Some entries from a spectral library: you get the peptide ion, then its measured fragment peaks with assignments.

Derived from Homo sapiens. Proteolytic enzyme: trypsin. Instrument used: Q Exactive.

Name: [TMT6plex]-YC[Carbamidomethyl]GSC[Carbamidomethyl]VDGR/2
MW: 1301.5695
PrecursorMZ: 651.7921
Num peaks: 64
112.09 8 imm. R-NH3
115.09 6
116.07 11
133.04 11 imm. C(cam)
136.08 6 imm. Y
145.06 5
147.08 8
155.08 8
158.09 21 y1-NH3
172.11 19
173.06 5
173.09 5
175.12 20 y1
175.16 4
176.16 11
186.09 7
188.16 15
198.09 7
215.11 15 y2-NH3
230.17 83 cleaved tag
232.11 7
232.14 100 y2
241.08 5
255.14 7
283.14 26
287.08 5 internal-C[Carbamidomethyl]GS-H2O
287.19 9
305.09 7 internal-C[Carbamidomethyl]GS
309.12 5
346.23 12
355.12 5
356.21 5
365.24 12 a1
374.22 35
376.28 9
393.23 14 b1
409.28 8
412.18 12
413.13 5
441.26 5
473.33 10
514.32 38
525.27 6 a2
527.21 11
542.31 86
553.26 9 b2
585.35 56
610.28 11 b3
613.35 73
669.32 9 a4
673.28 6
679.31 5 b4-H2O
697.32 16 b4
750.32 4 y7
766.34 9
767.42 7
829.35 17 a5
857.35 16 b5
910.35 9 y8
1071.44 11 b7
1073.41 6
1128.43 6
1144.45 16
1145.45 23
Estimated confidence: secure

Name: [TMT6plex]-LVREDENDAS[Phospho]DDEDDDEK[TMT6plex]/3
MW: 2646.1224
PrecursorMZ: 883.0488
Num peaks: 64
173.15 12
175.16 6
185.06 5
186.15 10
188.16 5
230.17 100 cleaved tag
245.08 7 internal-ED
285.69 5
299.72 6 b3++
315.26 7 a1
343.25 16 b1
350.24 6
372.75 6
376.28 44 y1
385.76 12
421.75 45 b5++
442.32 17 b2
447.31 5
472.27 4
473.33 18
486.27 9 b6++
487.31 8 y2-H2O
494.79 4
505.32 43 y2
522.29 5
530.28 14
543.29 11 b7++
552.30 5
556.40 5
564.81 11
570.38 8
581.40 9 b3-NH3
592.30 5 b8-NH3++
600.81 62 b8++
620.34 21 y3
653.38 5
653.89 7
667.43 4
670.84 6 b10-H3PO4++
688.37 4
704.41 6
710.44 7 b4-NH3
728.35 11 b11-H3PO4++
728.85 11 b11-H3PO4++ M+1
735.37 18 y4
777.35 4
785.43 10
785.86 11 b12-H3PO4++
786.36 12 b12-H3PO4++ M+1
794.44 5
825.47 14 b5-NH3
842.49 14 b5
850.39 18
850.71 12
954.51 5 b6-NH3
961.43 6 y6-H2O
979.44 8 y6
1045.49 7
1046.49 7
1085.58 5 b7
1094.47 9 y7
1198.52 6
1200.61 11 b8
1349.55 6 y10-H3PO4
Estimated confidence: secure

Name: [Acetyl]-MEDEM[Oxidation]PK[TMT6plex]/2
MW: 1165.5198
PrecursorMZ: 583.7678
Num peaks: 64
110.07 6
112.09 6
115.02 5
115.09 4
116.07 6
120.08 12
136.08 44
144.05 26
146.06 17 a1
158.09 13
166.05 5
167.08 5
169.13 7
173.15 6
174.06 20 b1
175.12 44
177.10 5
178.05 10
179.04 10
181.06 8
183.11 5
184.10 6
195.08 5
197.13 8
198.08 13
199.07 9
205.10 5
210.02 13
211.01 26
213.09 9
217.08 7
223.11 4
227.07 21
229.08 5
230.17 54 cleaved tag
237.17 4
245.08 28
255.14 12
262.15 5
278.69 7
288.08 5
303.10 5 b2
304.16 5
310.10 8
311.16 4
320.13 4
338.05 5
338.10 7
345.20 4
354.21 13
356.11 6
371.24 6
376.27 50 y1
473.33 100 y2
484.32 39
494.77 4
519.24 6
556.36 11 y3-CH4SO
562.28 5
565.29 13
590.28 7
664.36 6
685.41 4 y4-CH4SO
827.42 5
Estimated confidence: probable

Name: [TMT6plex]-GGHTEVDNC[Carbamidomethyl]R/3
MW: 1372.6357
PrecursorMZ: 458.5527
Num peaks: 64
110.07 93 imm. H
112.09 7 imm. R-NH3
115.09 5
116.07 5
132.08 4
133.04 8 imm. C(cam)
140.07 6
158.09 12 y1-NH3
167.09 3
175.12 25 y1
176.08 4
183.11 6
185.09 4
188.16 3
193.11 6
203.10 10 internal-TE-CO
211.11 3
218.14 3
226.64 4
227.14 100
230.08 4 internal-DN
230.17 11 cleaved tag
231.10 8 internal-TE
237.10 3
241.14 36 b3++
256.16 3
259.20 6 a1
268.66 22
269.65 3
275.08 5 internal-NC[Carbamidomethyl]
277.67 5
282.66 27 b4-H2O++
287.19 16 b1
291.66 11 b4++
316.22 27 a2
318.12 10 y2-NH3
333.18 27
335.15 6 y2
344.21 70 b2
347.18 8 b5-H2O++
356.19 5 b5++
361.24 3
369.25 3
402.26 3
415.14 3
428.75 5
432.17 10 y3-NH3
437.28 3
449.19 43 y3
453.28 30 a3
464.19 3
481.27 25 b3
497.30 5
519.25 4
530.17 4
538.29 3
547.19 5 y4-NH3
564.22 27 y4
579.22 3
663.29 26 y5
745.31 3
774.32 7 y6-H2O
792.33 12 y6
893.38 5 y7
Estimated confidence: secure

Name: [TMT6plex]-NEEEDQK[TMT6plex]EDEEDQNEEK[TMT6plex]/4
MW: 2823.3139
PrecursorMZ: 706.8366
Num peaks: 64
110.07 4
133.06 5
170.04 6
173.15 5
175.12 19
179.04 4
181.06 8
187.07 28
199.07 6
209.06 5
217.08 6 internal-ED-CO
226.08 8
227.07 13 internal-ED-H2O
230.17 65 cleaved tag
240.10 4
241.08 9
244.09 7 internal-DQ
245.08 7 internal-ED
247.11 5
275.10 10
297.12 6
313.24 6
315.13 8
338.10 7
344.21 12 b1
356.11 5
376.28 61 y1
445.26 7 a2
461.17 7
473.26 20 b2
487.31 15 y2-H2O
505.32 46 y2
574.30 6 a3
579.30 6
580.28 7
597.31 100
598.34 4
602.30 22 b3
607.32 24
616.35 11 y3-H2O
634.36 20 y3
652.35 14
666.34 14 b7++
712.33 13
713.37 5
716.87 5
730.39 6 y4-H2O
730.87 11 b8++
731.34 7 b4
748.41 11 y4
749.39 6
779.37 5 b9-H2O++
779.87 5 b9-NH3++
788.38 30 b9++
825.42 8
838.90 5
842.41 4
846.37 27 b5
852.90 10 b10++
859.43 5 y5-NH3
903.42 4
917.42 6 b11++
974.43 6 b6
974.94 11 b12++
Estimated confidence: secure